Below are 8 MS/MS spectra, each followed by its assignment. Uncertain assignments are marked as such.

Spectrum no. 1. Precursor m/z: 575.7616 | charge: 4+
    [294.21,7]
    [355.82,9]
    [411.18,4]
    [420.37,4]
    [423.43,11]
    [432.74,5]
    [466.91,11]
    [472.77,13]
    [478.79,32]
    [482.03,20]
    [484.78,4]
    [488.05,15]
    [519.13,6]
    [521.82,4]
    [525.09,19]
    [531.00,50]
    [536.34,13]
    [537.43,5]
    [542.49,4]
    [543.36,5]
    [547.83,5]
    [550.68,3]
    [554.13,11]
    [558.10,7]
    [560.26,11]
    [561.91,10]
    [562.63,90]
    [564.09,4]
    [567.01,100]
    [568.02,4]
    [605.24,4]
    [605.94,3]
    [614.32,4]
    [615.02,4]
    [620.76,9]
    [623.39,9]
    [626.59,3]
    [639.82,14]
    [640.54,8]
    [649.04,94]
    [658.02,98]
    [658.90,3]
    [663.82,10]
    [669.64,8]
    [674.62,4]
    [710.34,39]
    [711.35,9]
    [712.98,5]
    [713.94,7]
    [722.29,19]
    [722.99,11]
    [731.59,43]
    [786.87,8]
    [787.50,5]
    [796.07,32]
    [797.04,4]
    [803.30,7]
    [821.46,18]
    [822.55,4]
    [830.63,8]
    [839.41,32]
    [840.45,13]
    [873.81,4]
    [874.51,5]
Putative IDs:
1) ELSHS[+79.9663]PPRENSFESSLEFK	likely
2) ELS[+79.9663]HSPPRENSFESSLEFK	unlikely
3) ELSHSPPRENS[+79.9663]FESSLEFK	unlikely
Species: Mus musculus
Peak annotations, taking the likeliest candidate:
    [294.21,7] y2
    [355.82,9] y6++
    [411.18,4] ?
    [420.37,4] ?
    [423.43,11] y3
    [432.74,5] ?
    [466.91,11] ?
    [472.77,13] ?
    [478.79,32] ?
    [482.03,20] ?
    [484.78,4] ?
    [488.05,15] b12+++
    [519.13,6] ?
    [521.82,4] ?
    [525.09,19] ?
    [531.00,50] b13+++
    [536.34,13] y4
    [537.43,5] ?
    [542.49,4] ?
    [543.36,5] ?
    [547.83,5] ?
    [550.68,3] ?
    [554.13,11] ?
    [558.10,7] ?
    [560.26,11] b14+++
    [561.91,10] ?
    [562.63,90] ?
    [564.09,4] ?
    [567.01,100] ?
    [568.02,4] ?
    [605.24,4] ?
    [605.94,3] ?
    [614.32,4] b10++
    [615.02,4] ?
    [620.76,9] ?
    [623.39,9] y5
    [626.59,3] ?
    [639.82,14] ?
    [640.54,8] ?
    [649.04,94] ?
    [658.02,98] b11++
    [658.90,3] ?
    [663.82,10] ?
    [669.64,8] ?
    [674.62,4] ?
    [710.34,39] y6
    [711.35,9] y6 isotope
    [712.98,5] ?
    [713.94,7] ?
    [722.29,19] b12-H2O++
    [722.99,11] ?
    [731.59,43] b12++
    [786.87,8] b13-H2O++
    [787.50,5] ?
    [796.07,32] b13++
    [797.04,4] ?
    [803.30,7] ?
    [821.46,18] y7-H2O
    [822.55,4] y7-H2O isotope
    [830.63,8] ?
    [839.41,32] y7
    [840.45,13] y7 isotope
    [873.81,4] ?
    [874.51,5] ?

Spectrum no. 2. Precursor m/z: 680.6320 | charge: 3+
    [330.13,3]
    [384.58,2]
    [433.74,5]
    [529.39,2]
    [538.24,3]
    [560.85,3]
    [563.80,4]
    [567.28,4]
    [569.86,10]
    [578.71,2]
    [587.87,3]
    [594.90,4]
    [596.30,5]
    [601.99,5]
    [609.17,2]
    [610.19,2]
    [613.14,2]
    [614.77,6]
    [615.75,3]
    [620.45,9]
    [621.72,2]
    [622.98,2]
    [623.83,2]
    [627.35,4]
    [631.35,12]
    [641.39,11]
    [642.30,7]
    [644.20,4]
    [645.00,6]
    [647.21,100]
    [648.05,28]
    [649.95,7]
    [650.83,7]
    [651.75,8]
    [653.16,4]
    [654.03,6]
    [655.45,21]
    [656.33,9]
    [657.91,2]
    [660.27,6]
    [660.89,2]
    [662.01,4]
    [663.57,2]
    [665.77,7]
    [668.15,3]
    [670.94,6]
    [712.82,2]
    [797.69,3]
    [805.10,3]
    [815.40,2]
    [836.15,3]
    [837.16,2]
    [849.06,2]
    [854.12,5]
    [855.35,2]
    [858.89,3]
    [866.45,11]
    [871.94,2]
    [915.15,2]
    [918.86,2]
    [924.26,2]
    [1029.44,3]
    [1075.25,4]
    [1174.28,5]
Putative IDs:
1) AETSESSGSAPAVPEASAS[+79.9663]PK	possible
2) AETSESSGSAPAVPEAS[+79.9663]ASPK	possible
Species: Mus musculus
Peak annotations, taking the likeliest candidate:
    [330.13,3] ?
    [384.58,2] ?
    [433.74,5] ?
    [529.39,2] ?
    [538.24,3] b12++
    [560.85,3] ?
    [563.80,4] ?
    [567.28,4] y11++
    [569.86,10] ?
    [578.71,2] ?
    [587.87,3] b13++
    [594.90,4] ?
    [596.30,5] ?
    [601.99,5] ?
    [609.17,2] ?
    [610.19,2] ?
    [613.14,2] ?
    [614.77,6] ?
    [615.75,3] ?
    [620.45,9] ?
    [621.72,2] ?
    [622.98,2] ?
    [623.83,2] ?
    [627.35,4] ?
    [631.35,12] ?
    [641.39,11] ?
    [642.30,7] ?
    [644.20,4] ?
    [645.00,6] ?
    [647.21,100] ?
    [648.05,28] ?
    [649.95,7] ?
    [650.83,7] ?
    [651.75,8] ?
    [653.16,4] ?
    [654.03,6] ?
    [655.45,21] ?
    [656.33,9] ?
    [657.91,2] ?
    [660.27,6] ?
    [660.89,2] ?
    [662.01,4] ?
    [663.57,2] ?
    [665.77,7] ?
    [668.15,3] ?
    [670.94,6] ?
    [712.82,2] y16-H3PO4++
    [797.69,3] ?
    [805.10,3] ?
    [815.40,2] b18++
    [836.15,3] ?
    [837.16,2] ?
    [849.06,2] ?
    [854.12,5] ?
    [855.35,2] ?
    [858.89,3] ?
    [866.45,11] y8
    [871.94,2] ?
    [915.15,2] ?
    [918.86,2] ?
    [924.26,2] ?
    [1029.44,3] ?
    [1075.25,4] ?
    [1174.28,5] ?

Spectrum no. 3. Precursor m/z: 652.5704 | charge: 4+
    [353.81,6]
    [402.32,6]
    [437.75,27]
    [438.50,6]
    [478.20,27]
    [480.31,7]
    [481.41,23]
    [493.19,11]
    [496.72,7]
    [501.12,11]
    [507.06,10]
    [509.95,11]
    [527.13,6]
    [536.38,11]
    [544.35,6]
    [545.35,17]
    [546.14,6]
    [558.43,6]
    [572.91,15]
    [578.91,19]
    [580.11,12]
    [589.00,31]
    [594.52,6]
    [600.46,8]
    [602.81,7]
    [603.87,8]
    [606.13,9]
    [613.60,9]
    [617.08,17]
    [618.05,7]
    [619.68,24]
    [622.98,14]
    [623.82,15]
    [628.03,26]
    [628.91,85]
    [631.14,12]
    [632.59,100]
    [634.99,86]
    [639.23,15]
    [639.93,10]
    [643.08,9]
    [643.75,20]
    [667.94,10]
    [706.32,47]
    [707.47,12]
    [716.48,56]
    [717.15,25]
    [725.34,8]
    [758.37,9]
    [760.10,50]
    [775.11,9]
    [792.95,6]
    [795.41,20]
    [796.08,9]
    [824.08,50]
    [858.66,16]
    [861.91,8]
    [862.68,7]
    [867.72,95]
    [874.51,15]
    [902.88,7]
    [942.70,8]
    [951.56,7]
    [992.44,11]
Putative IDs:
1) VNHEPEPASGASPGATIPKS[+79.9663]PSQLR	probable
2) VNHEPEPASGASPGATIPKSPS[+79.9663]QLR	unlikely
Explained intensity: 53%
Species: Mus musculus
Peak annotations, taking the likeliest candidate:
    [353.81,6] b6++
    [402.32,6] b7++
    [437.75,27] b8++
    [438.50,6] ?
    [478.20,27] y13+++
    [480.31,7] b4
    [481.41,23] b9++
    [493.19,11] ?
    [496.72,7] y8++
    [501.12,11] ?
    [507.06,10] ?
    [509.95,11] b10++
    [527.13,6] ?
    [536.38,11] ?
    [544.35,6] ?
    [545.35,17] b11++
    [546.14,6] ?
    [558.43,6] ?
    [572.91,15] ?
    [578.91,19] y17+++
    [580.11,12] ?
    [589.00,31] b12++
    [594.52,6] ?
    [600.46,8] y5
    [602.81,7] ?
    [603.87,8] y10++
    [606.13,9] ?
    [613.60,9] ?
    [617.08,17] ?
    [618.05,7] ?
    [619.68,24] ?
    [622.98,14] ?
    [623.82,15] ?
    [628.03,26] ?
    [628.91,85] ?
    [631.14,12] ?
    [632.59,100] ?
    [634.99,86] y19+++
    [639.23,15] ?
    [639.93,10] ?
    [643.08,9] ?
    [643.75,20] ?
    [667.94,10] y12++
    [706.32,47] b6
    [707.47,12] b6 isotope
    [716.48,56] y13++
    [717.15,25] ?
    [725.34,8] ?
    [758.37,9] ?
    [760.10,50] y14++
    [775.11,9] y16-H3PO4++
    [792.95,6] ?
    [795.41,20] y15++
    [796.08,9] ?
    [824.08,50] y16++
    [858.66,16] ?
    [861.91,8] ?
    [862.68,7] ?
    [867.72,95] y17++
    [874.51,15] b8
    [902.88,7] ?
    [942.70,8] ?
    [951.56,7] y19++
    [992.44,11] y8

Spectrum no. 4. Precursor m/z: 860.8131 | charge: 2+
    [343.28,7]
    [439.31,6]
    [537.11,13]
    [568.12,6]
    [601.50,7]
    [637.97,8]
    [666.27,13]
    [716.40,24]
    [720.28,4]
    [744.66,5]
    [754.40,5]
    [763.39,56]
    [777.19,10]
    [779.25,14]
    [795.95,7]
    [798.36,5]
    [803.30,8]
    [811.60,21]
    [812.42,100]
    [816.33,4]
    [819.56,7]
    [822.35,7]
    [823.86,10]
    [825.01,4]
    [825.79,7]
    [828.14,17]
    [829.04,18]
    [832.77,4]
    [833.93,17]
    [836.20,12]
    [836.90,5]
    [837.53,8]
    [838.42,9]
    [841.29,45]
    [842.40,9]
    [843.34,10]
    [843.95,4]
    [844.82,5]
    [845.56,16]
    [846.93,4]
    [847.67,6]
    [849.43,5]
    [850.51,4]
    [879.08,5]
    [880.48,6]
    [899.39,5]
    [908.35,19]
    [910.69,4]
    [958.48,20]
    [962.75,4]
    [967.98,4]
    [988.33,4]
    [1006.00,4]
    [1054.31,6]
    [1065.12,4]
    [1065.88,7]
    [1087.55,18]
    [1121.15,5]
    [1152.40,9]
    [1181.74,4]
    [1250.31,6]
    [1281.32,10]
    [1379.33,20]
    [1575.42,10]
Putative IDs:
1) M[+15.9949]MT[+79.9663]VGFFGC[+57.0215]C[+57.0215]GAMR	possible
2) MM[+15.9949]T[+79.9663]VGFFGC[+57.0215]C[+57.0215]GAMR	unlikely
Peak annotations, taking the likeliest candidate:
    [343.28,7] ?
    [439.31,6] ?
    [537.11,13] ?
    [568.12,6] ?
    [601.50,7] ?
    [637.97,8] ?
    [666.27,13] ?
    [716.40,24] ?
    [720.28,4] ?
    [744.66,5] ?
    [754.40,5] y6
    [763.39,56] b6
    [777.19,10] ?
    [779.25,14] ?
    [795.95,7] ?
    [798.36,5] ?
    [803.30,8] ?
    [811.60,21] y7
    [812.42,100] ?
    [816.33,4] ?
    [819.56,7] ?
    [822.35,7] ?
    [823.86,10] ?
    [825.01,4] ?
    [825.79,7] ?
    [828.14,17] ?
    [829.04,18] ?
    [832.77,4] ?
    [833.93,17] ?
    [836.20,12] ?
    [836.90,5] ?
    [837.53,8] ?
    [838.42,9] ?
    [841.29,45] ?
    [842.40,9] ?
    [843.34,10] ?
    [843.95,4] ?
    [844.82,5] ?
    [845.56,16] ?
    [846.93,4] ?
    [847.67,6] ?
    [849.43,5] ?
    [850.51,4] ?
    [879.08,5] ?
    [880.48,6] ?
    [899.39,5] ?
    [908.35,19] ?
    [910.69,4] ?
    [958.48,20] y8
    [962.75,4] ?
    [967.98,4] ?
    [988.33,4] ?
    [1006.00,4] ?
    [1054.31,6] ?
    [1065.12,4] ?
    [1065.88,7] ?
    [1087.55,18] y9-H2O
    [1121.15,5] ?
    [1152.40,9] ?
    [1181.74,4] ?
    [1250.31,6] ?
    [1281.32,10] ?
    [1379.33,20] ?
    [1575.42,10] ?

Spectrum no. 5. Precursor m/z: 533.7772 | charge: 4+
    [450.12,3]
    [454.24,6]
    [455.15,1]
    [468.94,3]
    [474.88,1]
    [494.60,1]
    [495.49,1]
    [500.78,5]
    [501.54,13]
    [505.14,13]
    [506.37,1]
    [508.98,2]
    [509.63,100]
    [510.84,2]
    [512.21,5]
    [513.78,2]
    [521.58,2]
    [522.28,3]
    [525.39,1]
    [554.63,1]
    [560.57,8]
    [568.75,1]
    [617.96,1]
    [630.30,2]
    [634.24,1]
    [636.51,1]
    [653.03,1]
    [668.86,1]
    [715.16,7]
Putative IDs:
1) [-17.0265]-QRADS[+79.9663]RESLKPATKPVASK	possible
2) [-17.0265]-QRADSRES[+79.9663]LKPATKPVASK	possible
Species: Mus musculus
Peak annotations, taking the likeliest candidate:
    [450.12,3] ?
    [454.24,6] b4
    [455.15,1] b4 isotope
    [468.94,3] ?
    [474.88,1] ?
    [494.60,1] ?
    [495.49,1] ?
    [500.78,5] ?
    [501.54,13] y5
    [505.14,13] ?
    [506.37,1] ?
    [508.98,2] ?
    [509.63,100] prec-H3PO4++++
    [510.84,2] ?
    [512.21,5] ?
    [513.78,2] ?
    [521.58,2] ?
    [522.28,3] ?
    [525.39,1] ?
    [554.63,1] ?
    [560.57,8] ?
    [568.75,1] ?
    [617.96,1] ?
    [630.30,2] ?
    [634.24,1] ?
    [636.51,1] ?
    [653.03,1] ?
    [668.86,1] ?
    [715.16,7] ?

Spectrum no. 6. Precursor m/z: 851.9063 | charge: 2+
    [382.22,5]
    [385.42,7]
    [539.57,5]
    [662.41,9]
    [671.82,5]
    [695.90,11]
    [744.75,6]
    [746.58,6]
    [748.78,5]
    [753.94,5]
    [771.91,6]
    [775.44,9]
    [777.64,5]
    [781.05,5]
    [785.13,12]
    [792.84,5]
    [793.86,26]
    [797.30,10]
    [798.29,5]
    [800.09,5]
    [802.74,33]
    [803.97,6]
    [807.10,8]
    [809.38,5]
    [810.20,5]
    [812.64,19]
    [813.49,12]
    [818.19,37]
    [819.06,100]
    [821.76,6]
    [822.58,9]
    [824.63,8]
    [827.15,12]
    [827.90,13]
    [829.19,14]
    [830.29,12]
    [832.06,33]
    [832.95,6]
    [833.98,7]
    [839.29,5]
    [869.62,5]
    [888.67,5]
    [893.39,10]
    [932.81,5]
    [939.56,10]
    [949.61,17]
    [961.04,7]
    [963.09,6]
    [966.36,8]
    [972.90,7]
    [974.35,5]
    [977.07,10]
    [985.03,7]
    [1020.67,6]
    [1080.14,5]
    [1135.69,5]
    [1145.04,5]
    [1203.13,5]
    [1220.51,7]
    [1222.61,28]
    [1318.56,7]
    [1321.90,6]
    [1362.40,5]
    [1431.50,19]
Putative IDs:
1) LTS[+79.9663]VSGESSLYNLPR	probable
2) LT[+79.9663]SVSGESSLYNLPR	unlikely
Explained intensity: 22%
Species: Mus musculus
Peak annotations, taking the likeliest candidate:
    [382.22,5] b3
    [385.42,7] ?
    [539.57,5] ?
    [662.41,9] y5
    [671.82,5] ?
    [695.90,11] y13-H3PO4++
    [744.75,6] ?
    [746.58,6] y14-H3PO4++
    [748.78,5] ?
    [753.94,5] ?
    [771.91,6] ?
    [775.44,9] y6
    [777.64,5] ?
    [781.05,5] ?
    [785.13,12] ?
    [792.84,5] ?
    [793.86,26] ?
    [797.30,10] ?
    [798.29,5] ?
    [800.09,5] ?
    [802.74,33] prec-H3PO4++
    [803.97,6] ?
    [807.10,8] ?
    [809.38,5] ?
    [810.20,5] ?
    [812.64,19] ?
    [813.49,12] ?
    [818.19,37] ?
    [819.06,100] ?
    [821.76,6] ?
    [822.58,9] ?
    [824.63,8] ?
    [827.15,12] ?
    [827.90,13] ?
    [829.19,14] ?
    [830.29,12] ?
    [832.06,33] ?
    [832.95,6] ?
    [833.98,7] ?
    [839.29,5] ?
    [869.62,5] ?
    [888.67,5] ?
    [893.39,10] ?
    [932.81,5] ?
    [939.56,10] ?
    [949.61,17] y8
    [961.04,7] ?
    [963.09,6] ?
    [966.36,8] ?
    [972.90,7] ?
    [974.35,5] ?
    [977.07,10] ?
    [985.03,7] ?
    [1020.67,6] ?
    [1080.14,5] ?
    [1135.69,5] y10
    [1145.04,5] ?
    [1203.13,5] ?
    [1220.51,7] b12-H3PO4
    [1222.61,28] y11
    [1318.56,7] b12
    [1321.90,6] ?
    [1362.40,5] ?
    [1431.50,19] b13

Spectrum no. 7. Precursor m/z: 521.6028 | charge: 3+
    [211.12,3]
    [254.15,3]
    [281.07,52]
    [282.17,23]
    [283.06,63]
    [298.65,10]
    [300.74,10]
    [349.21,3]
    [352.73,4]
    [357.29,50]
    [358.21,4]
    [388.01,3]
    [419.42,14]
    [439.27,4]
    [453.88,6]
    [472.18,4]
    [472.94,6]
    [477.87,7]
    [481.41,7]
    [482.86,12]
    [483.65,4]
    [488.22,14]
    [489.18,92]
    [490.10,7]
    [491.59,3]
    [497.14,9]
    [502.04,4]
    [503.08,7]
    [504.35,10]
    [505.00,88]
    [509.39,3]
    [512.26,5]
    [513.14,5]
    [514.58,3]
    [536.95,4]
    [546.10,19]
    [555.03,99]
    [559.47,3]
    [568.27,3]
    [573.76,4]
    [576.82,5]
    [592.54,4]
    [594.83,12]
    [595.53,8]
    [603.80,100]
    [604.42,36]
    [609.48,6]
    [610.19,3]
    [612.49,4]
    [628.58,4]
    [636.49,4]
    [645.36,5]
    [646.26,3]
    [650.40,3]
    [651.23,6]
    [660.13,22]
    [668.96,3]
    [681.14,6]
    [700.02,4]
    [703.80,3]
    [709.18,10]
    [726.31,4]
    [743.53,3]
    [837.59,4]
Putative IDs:
1) RPINKLDS[+79.9663]SDPLK	probable
2) RPINKLDSS[+79.9663]DPLK	unlikely
Explained intensity: 51%
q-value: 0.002
Species: Mus musculus
Peak annotations, taking the likeliest candidate:
    [211.12,3] ?
    [254.15,3] b2
    [281.07,52] ?
    [282.17,23] ?
    [283.06,63] ?
    [298.65,10] ?
    [300.74,10] ?
    [349.21,3] ?
    [352.73,4] ?
    [357.29,50] y3
    [358.21,4] y3 isotope
    [388.01,3] ?
    [419.42,14] b7++
    [439.27,4] ?
    [453.88,6] b8-H3PO4++
    [472.18,4] y4
    [472.94,6] ?
    [477.87,7] y8++
    [481.41,7] b4
    [482.86,12] ?
    [483.65,4] ?
    [488.22,14] ?
    [489.18,92] prec-H3PO4+++
    [490.10,7] ?
    [491.59,3] ?
    [497.14,9] b9-H3PO4++
    [502.04,4] ?
    [503.08,7] ?
    [504.35,10] ?
    [505.00,88] ?
    [509.39,3] ?
    [512.26,5] ?
    [513.14,5] ?
    [514.58,3] ?
    [536.95,4] ?
    [546.10,19] b9++
    [555.03,99] b10-H3PO4++
    [559.47,3] ?
    [568.27,3] ?
    [573.76,4] ?
    [576.82,5] ?
    [592.54,4] ?
    [594.83,12] b10-H2O++
    [595.53,8] ?
    [603.80,100] b10++
    [604.42,36] ?
    [609.48,6] b5
    [610.19,3] ?
    [612.49,4] ?
    [628.58,4] ?
    [636.49,4] ?
    [645.36,5] ?
    [646.26,3] ?
    [650.40,3] ?
    [651.23,6] ?
    [660.13,22] b12-H3PO4++
    [668.96,3] ?
    [681.14,6] ?
    [700.02,4] ?
    [703.80,3] ?
    [709.18,10] b12++
    [726.31,4] y6
    [743.53,3] ?
    [837.59,4] b7

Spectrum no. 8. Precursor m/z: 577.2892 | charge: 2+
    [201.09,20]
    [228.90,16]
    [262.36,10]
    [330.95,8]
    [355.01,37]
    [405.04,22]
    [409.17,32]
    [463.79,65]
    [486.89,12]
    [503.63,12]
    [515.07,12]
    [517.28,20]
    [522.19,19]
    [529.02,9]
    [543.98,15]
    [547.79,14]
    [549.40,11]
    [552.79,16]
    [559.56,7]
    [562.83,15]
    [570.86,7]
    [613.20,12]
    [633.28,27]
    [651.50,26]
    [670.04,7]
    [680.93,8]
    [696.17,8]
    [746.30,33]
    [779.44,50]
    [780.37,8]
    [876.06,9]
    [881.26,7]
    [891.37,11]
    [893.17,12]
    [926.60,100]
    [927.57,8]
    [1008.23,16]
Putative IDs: unknown

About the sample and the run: The sample analysed here came from Mus musculus. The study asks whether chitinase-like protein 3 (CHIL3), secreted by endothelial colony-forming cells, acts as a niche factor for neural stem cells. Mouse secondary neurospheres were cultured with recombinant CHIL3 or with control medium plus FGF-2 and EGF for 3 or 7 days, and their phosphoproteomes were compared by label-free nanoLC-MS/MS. enzyme=trypsin. The instrument in this experiment was LTQ Orbitrap. Expect fragment mass errors of up to 0.5 m/z.